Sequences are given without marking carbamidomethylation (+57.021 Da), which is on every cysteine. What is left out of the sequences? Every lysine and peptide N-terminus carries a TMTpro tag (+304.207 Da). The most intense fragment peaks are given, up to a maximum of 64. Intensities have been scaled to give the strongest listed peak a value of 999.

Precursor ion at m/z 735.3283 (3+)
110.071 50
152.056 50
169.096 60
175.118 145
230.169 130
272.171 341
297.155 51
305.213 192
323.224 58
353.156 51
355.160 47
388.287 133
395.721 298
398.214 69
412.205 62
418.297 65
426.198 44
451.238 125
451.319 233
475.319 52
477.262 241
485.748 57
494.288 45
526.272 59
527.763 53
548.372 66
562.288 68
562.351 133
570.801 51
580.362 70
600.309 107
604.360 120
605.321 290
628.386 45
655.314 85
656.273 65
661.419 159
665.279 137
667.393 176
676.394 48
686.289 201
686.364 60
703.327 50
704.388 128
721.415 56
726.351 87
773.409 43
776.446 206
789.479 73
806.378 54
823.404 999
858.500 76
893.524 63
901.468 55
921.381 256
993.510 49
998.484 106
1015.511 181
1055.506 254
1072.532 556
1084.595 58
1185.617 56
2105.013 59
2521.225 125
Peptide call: GDQVS[Phospho]QNGLPAEQGS[Phospho]PR (prob. 0.99)
Chemical formula: C78[13C]7H141N25[15N]2O37P2 | Calculated mass: 2202.9632 Da | Bonds covered: 6 of 16 | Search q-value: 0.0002 | Protein match: Spectrin beta chain, non-erythrocytic 1 (Sptbn1, Q62261) | Order taken from the database: G1-D2, S5-L9, P10-S15
Peak annotations: 823.404 = y8-H3PO4+, 1072.532 = b8-H3PO4+, 272.171 = y2+, 605.321 = b3+, 921.381 = y8+, 477.262 = b2+, 305.213 = tag ion, 1015.511 = b7-H3PO4+, 175.118 = y1+, 704.388 = b4+, 726.351 = y7-H3PO4+, 655.314 = y6-H3PO4+, 398.214 = y4-H3PO4+, 412.205 = y8-H3PO4++, 169.096 = internal-PA, 526.272 = y5-H3PO4+, 1185.617 = b9-H3PO4+, 901.468 = b6-H3PO4+, 993.510 = y10-H3PO4+, 676.394 = a4+, 426.198 = internal-PAEQ, 773.409 = b5-H3PO4+

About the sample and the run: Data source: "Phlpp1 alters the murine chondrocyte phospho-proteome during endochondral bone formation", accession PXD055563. Sample: Mus musculus. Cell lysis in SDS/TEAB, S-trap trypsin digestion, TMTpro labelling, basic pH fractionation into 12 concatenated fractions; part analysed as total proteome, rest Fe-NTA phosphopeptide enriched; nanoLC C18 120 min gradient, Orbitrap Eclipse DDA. Recorded for this sample: material: chondrocytes; extract: phosphopeptide enriched (Fe-NTA); fraction: 11. enzyme=trypsin.